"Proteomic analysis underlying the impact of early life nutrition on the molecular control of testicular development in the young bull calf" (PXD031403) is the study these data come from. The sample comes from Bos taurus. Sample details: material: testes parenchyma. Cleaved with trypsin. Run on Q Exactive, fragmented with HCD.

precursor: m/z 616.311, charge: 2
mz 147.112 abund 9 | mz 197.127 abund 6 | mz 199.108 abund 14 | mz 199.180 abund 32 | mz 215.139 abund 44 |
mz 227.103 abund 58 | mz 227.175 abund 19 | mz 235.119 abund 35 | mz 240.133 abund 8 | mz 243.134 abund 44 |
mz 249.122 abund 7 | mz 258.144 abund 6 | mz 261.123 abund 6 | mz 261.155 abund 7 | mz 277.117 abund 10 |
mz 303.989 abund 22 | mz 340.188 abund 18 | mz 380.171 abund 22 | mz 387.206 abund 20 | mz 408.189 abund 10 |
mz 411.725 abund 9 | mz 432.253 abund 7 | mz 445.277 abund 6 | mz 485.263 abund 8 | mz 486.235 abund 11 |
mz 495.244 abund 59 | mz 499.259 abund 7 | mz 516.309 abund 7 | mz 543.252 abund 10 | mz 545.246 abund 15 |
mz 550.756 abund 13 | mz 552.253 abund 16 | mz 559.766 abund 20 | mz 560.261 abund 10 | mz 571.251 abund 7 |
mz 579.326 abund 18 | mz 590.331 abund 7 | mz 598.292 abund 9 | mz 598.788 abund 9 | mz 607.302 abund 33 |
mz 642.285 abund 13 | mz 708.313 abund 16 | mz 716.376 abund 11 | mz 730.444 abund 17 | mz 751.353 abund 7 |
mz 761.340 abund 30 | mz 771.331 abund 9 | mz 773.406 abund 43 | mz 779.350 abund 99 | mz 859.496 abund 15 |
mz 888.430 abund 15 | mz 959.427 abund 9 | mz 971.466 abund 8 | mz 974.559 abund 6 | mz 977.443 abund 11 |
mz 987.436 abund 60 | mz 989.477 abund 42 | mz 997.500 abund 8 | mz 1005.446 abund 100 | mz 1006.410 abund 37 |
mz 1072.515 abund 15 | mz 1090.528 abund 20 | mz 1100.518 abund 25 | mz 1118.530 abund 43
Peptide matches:
* LETDGHFREK, 90%
PTMs: none
Elemental formula: C53H82N16O18
Bonds covered: 8 of 9
Protein: Nucleobindin-1 (NUCB1, Q0P569)
Location: 59-68
Measured neutral mass: 1230.607 Da
Peptide ends: one end was not made by the enzyme
Order taken from the database: R8-E9
Fragment annotation: 147.112 y1+ | 215.139 a2+ | 243.134 b2+ | 258.144 y2-H2O+ | 387.206 y6++ | 432.253 y3+ | 486.235 y8-H2O++ | 495.244 y8++ | 543.252 b9++ | 550.756 y9-H2O++ | 559.766 y9++ | 579.326 y4+ | 607.302 p-H2O++ | 716.376 y5+ | 773.406 y6+ | 888.430 y7+ | 971.466 y8-H2O+ | 989.477 y8+ | 1100.518 y9-H2O+ | 1118.530 y9+